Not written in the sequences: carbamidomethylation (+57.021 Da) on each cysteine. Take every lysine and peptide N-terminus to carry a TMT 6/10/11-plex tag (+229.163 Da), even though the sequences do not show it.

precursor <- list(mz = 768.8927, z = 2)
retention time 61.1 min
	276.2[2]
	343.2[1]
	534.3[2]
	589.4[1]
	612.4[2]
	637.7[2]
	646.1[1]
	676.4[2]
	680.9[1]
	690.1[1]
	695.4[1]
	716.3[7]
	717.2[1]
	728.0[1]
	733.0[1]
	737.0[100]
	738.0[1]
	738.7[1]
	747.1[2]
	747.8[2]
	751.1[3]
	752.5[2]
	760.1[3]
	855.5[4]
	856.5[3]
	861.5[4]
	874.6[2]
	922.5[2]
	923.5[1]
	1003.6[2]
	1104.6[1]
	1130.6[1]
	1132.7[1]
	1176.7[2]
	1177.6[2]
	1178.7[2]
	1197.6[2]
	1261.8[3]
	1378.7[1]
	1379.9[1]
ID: LM(+15.99)ADVVEEETR
Est. probability: 90%
Formula: C61[13C]4H110N15[15N]O24S
Monoisotopic mass: 1535.7704 Da
Mass error: +0.3 ppm
Matched intensity: 13%
Species: Homo sapiens
Neutral mass: 1535.771 Da
Residues whose order the peaks leave open: L1-D4, V5-E7, T10-R11
Peak identities: 276.2 = y2; 534.3 = y4; 861.5 = y7; 676.4 = b4; 1003.6 = b7; 1132.7 = b8; 1261.8 = b9; 1177.6 = y10-NH3; 760.1 = parent-H2O^2

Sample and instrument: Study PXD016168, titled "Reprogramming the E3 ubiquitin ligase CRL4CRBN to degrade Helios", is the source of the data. The sample analysed here came from Homo sapiens. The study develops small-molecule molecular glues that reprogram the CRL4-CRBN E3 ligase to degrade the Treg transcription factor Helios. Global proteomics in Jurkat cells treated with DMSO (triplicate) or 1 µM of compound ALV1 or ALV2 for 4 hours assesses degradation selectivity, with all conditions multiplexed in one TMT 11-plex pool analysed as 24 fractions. Sample details: run type: fraction series; strain: Jurkat; material: cells; health: T-cell acute lymphoblastic leukemia cell line; time: 4 hours; tmt channels: vehicle (DMSO) x3, ALV1 1 µM, ALV2 1 µM; fraction: 18. Proteins were digested with trypsin. Instrument used: Orbitrap Fusion Lumos. Fragmentation used: CID. The fragment scans are low resolution (about ±0.5 m/z).